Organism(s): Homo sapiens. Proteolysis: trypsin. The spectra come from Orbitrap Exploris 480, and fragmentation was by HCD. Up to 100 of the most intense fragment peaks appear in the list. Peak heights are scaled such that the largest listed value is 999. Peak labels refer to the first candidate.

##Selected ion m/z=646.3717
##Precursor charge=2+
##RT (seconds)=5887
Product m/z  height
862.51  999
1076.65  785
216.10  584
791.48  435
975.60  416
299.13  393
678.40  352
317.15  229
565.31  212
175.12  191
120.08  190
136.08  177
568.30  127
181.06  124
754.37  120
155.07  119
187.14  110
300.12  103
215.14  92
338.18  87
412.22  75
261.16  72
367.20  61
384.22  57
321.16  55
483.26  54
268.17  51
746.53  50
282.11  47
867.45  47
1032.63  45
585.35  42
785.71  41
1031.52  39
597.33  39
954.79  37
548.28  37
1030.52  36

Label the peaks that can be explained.
  175.12 y1
  338.18 y2
  565.31 y4
  678.40 y5
  791.48 y6
  862.51 y7
  975.60 y8
  1076.65 y9
  216.10 b2
  317.15 b3
  321.16 y2-NH3
  548.28 y4-NH3
  299.13 b3-H2O
  300.12 b3-NH3
  412.22 b4-H2O
  483.26 b5-H2O
  597.33 b6-NH3
  187.14 internal TI-CO
  215.14 internal TI
  136.08 immonium Y

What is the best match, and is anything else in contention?
1. SQTIALLNIYR (99%)